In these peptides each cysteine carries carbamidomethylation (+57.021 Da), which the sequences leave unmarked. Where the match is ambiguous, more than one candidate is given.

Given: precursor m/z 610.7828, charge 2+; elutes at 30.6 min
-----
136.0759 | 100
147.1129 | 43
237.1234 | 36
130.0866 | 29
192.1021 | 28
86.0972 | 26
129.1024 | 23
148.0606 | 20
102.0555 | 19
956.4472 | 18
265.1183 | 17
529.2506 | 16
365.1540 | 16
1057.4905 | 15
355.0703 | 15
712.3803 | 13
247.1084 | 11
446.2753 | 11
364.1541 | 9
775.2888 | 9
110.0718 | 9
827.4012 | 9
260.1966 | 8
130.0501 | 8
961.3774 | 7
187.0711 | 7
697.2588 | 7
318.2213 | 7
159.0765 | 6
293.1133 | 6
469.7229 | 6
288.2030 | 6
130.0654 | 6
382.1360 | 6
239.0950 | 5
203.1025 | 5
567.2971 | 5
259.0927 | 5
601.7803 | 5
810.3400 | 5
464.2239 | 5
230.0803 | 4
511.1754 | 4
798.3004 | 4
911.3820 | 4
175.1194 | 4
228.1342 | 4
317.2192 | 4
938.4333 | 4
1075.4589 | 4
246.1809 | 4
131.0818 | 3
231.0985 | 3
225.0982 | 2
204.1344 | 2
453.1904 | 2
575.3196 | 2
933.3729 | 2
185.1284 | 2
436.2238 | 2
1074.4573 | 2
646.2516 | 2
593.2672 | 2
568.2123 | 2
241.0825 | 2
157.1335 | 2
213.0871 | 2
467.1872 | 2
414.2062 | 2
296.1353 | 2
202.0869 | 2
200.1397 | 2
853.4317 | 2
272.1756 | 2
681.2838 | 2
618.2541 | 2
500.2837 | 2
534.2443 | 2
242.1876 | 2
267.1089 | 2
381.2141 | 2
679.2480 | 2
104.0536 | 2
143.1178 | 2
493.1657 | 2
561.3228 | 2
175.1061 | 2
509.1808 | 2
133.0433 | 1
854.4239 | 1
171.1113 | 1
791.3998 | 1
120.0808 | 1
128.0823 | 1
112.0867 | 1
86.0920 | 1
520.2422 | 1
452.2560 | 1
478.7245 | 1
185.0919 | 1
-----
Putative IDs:
- YTEDHEWLK - 0.99
Modifications: none
Precursor mass error: +0.1 ppm
Protein's organism: Paracoccus denitrificans
Precursor neutral mass: 1219.551 Da
Order not shown by the fragments: none
Identified fragments: 86.0972 = imm L/I, 102.0555 = imm E, 110.0718 = imm H, 129.1024 = y1-H2O, 130.0866 = y1-NH3, 136.0759 = imm Y, 147.1129 = y1, 203.1025 = internal-TE-CO, 213.0871 = internal-TE-H2O, 231.0985 = internal-TE, 237.1234 = a2, 242.1876 = y2-H2O, 247.1084 = b2-H2O, 260.1966 = y2, 265.1183 = b2, 267.1089 = internal-HE, 382.1360 = internal-EDH, 414.2062 = y6++, 446.2753 = y3, 453.1904 = internal-HEW, 469.7229 = y7-H2O++, 478.7245 = y7++, 509.1808 = b4, 511.1754 = internal-EDHE, 520.2422 = y8-H2O++, 529.2506 = y8++, 568.2123 = internal-DHEW, 575.3196 = y4, 601.7803 = p-H2O++, 618.2541 = a5, 646.2516 = b5, 712.3803 = y5, 775.2888 = b6, 827.4012 = y6, 933.3729 = a7, 938.4333 = y7-H2O, 956.4472 = y7, 961.3774 = b7, 1057.4905 = y8, 1074.4573 = b8
Probably co-isolated: SHAPAEIAADTSLPAHSR (3+, m/z 610.97): 175.1194 = y1, 225.0982 = b2, 296.1353 = b3, 464.2239 = b5, 567.2971 = y5, 593.2672 = b6

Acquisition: Source organism: Paracoccus denitrificans PD1222. Experimental condition: strain: PD1222; material: cells; time: mid-exponential phase; extract: SDS lysate, tryptic peptides (SP3). The peptides come from proteins digested with trypsin. Spectrometer: Q Exactive.